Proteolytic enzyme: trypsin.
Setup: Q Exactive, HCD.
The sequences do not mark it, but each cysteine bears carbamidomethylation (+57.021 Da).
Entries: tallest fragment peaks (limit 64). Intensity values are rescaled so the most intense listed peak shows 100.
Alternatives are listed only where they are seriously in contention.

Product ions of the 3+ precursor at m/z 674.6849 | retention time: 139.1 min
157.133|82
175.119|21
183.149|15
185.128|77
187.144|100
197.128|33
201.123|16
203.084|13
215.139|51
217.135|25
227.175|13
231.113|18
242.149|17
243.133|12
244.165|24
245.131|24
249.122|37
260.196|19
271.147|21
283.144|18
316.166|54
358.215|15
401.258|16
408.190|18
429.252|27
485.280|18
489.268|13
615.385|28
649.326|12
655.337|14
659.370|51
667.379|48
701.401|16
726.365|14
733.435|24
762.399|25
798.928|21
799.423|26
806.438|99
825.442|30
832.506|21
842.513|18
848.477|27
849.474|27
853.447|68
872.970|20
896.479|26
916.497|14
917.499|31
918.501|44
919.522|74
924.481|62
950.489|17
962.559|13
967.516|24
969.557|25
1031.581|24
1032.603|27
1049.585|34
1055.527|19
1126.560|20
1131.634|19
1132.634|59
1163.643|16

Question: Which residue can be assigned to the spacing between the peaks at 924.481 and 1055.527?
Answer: The gap is 131.046, which matches methionine (M), residue mass 131.040.

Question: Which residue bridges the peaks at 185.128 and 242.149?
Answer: Peak-to-peak difference 57.021; matches glycine (G), residue mass 57.021.

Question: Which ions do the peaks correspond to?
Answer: y2 = 260.196; y5 = 667.379; y7 = 853.447; y8 = 924.481; y9 = 1055.527; y10 = 1126.560; b2 = 185.128; b3 = 242.149; b8 = 655.337; b10 = 825.442; b11 = 896.479; b12 = 967.516; a2 = 157.133; int PFY = 408.190

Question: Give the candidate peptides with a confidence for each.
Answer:
- AIGAGGLDVAAAMAGEPFYLK (prob. 99%)